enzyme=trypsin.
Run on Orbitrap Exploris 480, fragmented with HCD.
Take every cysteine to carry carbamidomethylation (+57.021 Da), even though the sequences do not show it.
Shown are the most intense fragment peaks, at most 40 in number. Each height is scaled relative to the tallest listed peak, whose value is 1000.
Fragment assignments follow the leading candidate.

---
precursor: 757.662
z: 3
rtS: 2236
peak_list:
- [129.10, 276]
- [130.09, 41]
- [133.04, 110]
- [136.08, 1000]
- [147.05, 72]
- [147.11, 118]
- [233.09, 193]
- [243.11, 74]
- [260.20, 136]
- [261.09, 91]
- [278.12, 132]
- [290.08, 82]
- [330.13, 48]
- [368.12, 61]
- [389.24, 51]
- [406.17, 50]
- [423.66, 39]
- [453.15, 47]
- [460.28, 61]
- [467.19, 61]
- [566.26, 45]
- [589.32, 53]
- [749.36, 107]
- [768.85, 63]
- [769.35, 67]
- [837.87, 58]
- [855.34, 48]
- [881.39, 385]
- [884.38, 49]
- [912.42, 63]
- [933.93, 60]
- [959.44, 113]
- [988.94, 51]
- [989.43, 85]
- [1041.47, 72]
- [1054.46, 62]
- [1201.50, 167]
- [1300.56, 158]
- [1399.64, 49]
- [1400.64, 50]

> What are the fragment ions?
- 147.11: y1 +K
- 260.20: y2 +I
- 389.24: y3 +E
- 460.28: y4 +A
- 589.32: y5 +E
- 749.36: y6 +C
- 912.42: y7 +Y
- 1041.47: y8 +E
- 1201.50: y9 +C
- 1300.56: y10 +V
- 1399.64: y11 +V
- 768.85: y12(2+) +H
- 1054.46: y17(2+)
- 278.12: b2 +YN
- 406.17: b3 +Q
- 129.10: y1-H2O
- 130.09: y1-NH3
- 988.94: y16-NH3(2+)
- 261.09: b2-NH3
- 855.34: b7-NH3
- 243.11: int. NQ
- 290.08: int. CE
- 330.13: int. VDD
- 368.12: int. DDH
- 453.15: int. CEY
- 467.19: int. VDDH
- 133.04: immonium C(cam)
- 136.08: immonium Y
- 769.35: y12(2+) iso1
- 989.43: y16-NH3(2+) iso1
- 1400.64: y11 iso1

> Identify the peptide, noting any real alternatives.
YNQVDDHVVCEYCEAEIK (prob. 0.99)